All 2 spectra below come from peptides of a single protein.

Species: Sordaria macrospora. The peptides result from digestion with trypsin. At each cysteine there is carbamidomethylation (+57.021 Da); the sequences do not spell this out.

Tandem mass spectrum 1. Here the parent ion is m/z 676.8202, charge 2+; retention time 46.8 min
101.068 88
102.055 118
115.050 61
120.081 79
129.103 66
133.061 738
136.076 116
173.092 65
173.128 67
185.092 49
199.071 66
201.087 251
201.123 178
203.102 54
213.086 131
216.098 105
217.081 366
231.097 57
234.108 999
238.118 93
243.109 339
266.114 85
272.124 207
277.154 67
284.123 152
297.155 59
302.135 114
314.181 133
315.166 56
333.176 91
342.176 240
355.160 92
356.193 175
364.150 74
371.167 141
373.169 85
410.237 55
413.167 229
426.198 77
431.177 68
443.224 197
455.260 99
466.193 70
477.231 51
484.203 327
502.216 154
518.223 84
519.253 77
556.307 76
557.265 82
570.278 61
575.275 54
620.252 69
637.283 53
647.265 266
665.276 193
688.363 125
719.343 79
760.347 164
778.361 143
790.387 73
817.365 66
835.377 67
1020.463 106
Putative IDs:
1. ETAEAYLGGQVTN (confidence 99%)
Identified fragments:
133.061 y(1)
234.108 y(2)
333.176 y(3)
575.275 y(6)
688.363 y(7)
231.097 b(2)
302.135 b(3)
431.177 b(4)
502.216 b(5)
665.276 b(6)
778.361 b(7)
835.377 b(8)
1020.463 b(10)
115.050 y(1)-H2O
216.098 y(2)-H2O
217.081 y(2)-NH3
315.166 y(3)-H2O
443.224 y(4)-H2O
557.265 y(6)-H2O
213.086 b(2)-H2O
284.123 b(3)-H2O
413.167 b(4)-H2O
484.203 b(5)-H2O
647.265 b(6)-H2O
760.347 b(7)-H2O
817.365 b(8)-H2O
102.055 a(1)
203.102 a(2)
637.283 a(6)
173.092 int(TA)
173.128 int(VT-CO)
201.087 int(AE)
201.123 int(VT)
243.109 int(GGQ)
272.124 int(AEA)
277.154 int(YL)
342.176 int(GGQV)
356.193 int(LGGQ)
364.150 int(EAY)
373.169 int(TAEA)
477.231 int(EAYL)
136.076 immonium Y

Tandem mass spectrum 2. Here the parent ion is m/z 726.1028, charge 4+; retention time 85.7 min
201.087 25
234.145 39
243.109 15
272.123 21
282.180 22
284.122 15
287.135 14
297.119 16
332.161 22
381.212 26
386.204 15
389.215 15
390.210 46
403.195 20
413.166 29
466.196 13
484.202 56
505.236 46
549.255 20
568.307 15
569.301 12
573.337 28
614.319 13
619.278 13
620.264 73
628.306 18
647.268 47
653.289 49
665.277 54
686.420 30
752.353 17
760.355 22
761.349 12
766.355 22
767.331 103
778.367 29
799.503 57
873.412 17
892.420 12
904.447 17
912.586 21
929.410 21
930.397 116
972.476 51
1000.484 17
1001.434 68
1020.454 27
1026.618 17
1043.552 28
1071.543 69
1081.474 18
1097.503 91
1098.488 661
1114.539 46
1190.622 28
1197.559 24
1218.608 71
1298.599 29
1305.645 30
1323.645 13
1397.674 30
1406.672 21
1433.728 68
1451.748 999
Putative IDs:
1. ETAEAYLGGQVTNAVVTVPAYFN[+0.9840]DSQR (confidence 98%)
Identified fragments:
390.210 y(3)
505.236 y(4)
620.264 y(5)
767.331 y(6)
930.397 y(7)
1001.434 y(8)
1098.488 y(9)
1197.559 y(10)
1298.599 y(11)
1397.674 y(12)
665.277 b(6)
778.367 b(7)
1020.454 b(10)
1081.474 y(9)-NH3
284.122 b(3)-H2O
413.166 b(4)-H2O
484.202 b(5)-H2O
647.268 b(6)-H2O
760.355 b(7)-H2O
201.087 int(AE)
243.109 int(GGQ)
272.123 int(AEA)
287.135 int(TNA)
332.161 int(PAY)
386.204 int(GQVT)

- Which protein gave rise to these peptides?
  Heat shock protein 70 (SMACR_08900, A0A8S8ZGZ7).

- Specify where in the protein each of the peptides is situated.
  ETAEAYLGGQVTN (127-139), ETAEAYLGGQVTNAVVTVPAYFNDSQR (127-153).

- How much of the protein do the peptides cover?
  They cover 4% of the protein, 27 of its 647 residues.